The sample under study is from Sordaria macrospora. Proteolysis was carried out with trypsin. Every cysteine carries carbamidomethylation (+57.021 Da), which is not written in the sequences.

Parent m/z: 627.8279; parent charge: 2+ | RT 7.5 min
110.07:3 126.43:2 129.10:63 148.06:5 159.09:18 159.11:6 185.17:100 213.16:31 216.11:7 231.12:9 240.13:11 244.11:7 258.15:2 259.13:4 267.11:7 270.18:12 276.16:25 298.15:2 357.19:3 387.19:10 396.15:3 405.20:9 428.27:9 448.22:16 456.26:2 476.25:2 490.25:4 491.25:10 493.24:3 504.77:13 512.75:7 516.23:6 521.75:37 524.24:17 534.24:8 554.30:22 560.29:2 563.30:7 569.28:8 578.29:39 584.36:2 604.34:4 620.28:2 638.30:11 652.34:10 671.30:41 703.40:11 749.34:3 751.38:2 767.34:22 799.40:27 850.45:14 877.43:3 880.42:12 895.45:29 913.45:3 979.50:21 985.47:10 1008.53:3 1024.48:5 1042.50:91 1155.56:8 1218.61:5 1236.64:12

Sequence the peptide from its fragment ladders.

A precursor at m/z 627.8279 with charge 2+ means a neutral mass of 1253.641 Da.

Stepping through the y ions from the C-terminus, beginning from water plus a proton (19.018):
y1 148.06: +129.04 = E
y2 276.16: +128.10 = K
y3 405.20: +129.04 = E
y4 534.24: +129.04 = E
y5 671.30: +137.06 = H
y6 799.40: +128.10 = K
y7 985.47: +186.07 = W
y8 1042.50: +57.03 = G
Beyond the last y ion, up to the whole peptide (MH+): 212.15 = a gap that fits L/I + V (order open)

Stepping through the b ions from the N-terminus, beginning from a proton (1.007):
b2 213.16: +212.15 = a gap that fits L/I + V (order open)
b3 270.18: +57.02 = G
b4 456.26: +186.08 = W
b5 584.36: +128.10 = K
b7 850.45: +266.09 = a gap that fits E + H (order open)
b8 979.50: +129.05 = E
The whole peptide (MH+ - H2O) lies 257.14 above the last b ion, matching a gap that fits E + K, or R + T (order open)

Combined: [gap 212.15]GWKHEEKE. These steps give only the mass of each gap.

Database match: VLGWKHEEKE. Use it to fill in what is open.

Gap 212.15 -> VL (212.152)
Total: 1253.640 Da calculated, 1253.641 Da from the precursor.

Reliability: 0.99
Labelled peaks:
148.06,y1
276.16,y2
405.20,y3
534.24,y4
671.30,y5
799.40,y6
985.47,y7
493.24,y7^2
1042.50,y8
521.75,y8^2
578.29,y9^2
213.16,b2
270.18,b3
456.26,b4
584.36,b5
850.45,b7
979.50,b8
490.25,b8^2
554.30,b9^2
258.15,y2-H2O
259.13,y2-NH3
387.19,y3-H2O
516.23,y4-H2O
1024.48,y8-H2O
512.75,y8-H2O^2
569.28,y9-H2O^2
703.40,b6-H2O
185.17,a2
428.27,a4
216.11,internal-GW-CO
244.11,internal-GW
267.11,internal-HE
357.19,internal-LGW
396.15,internal-HEE
524.24,internal-KHEE
110.07,H immonium
159.09,W immonium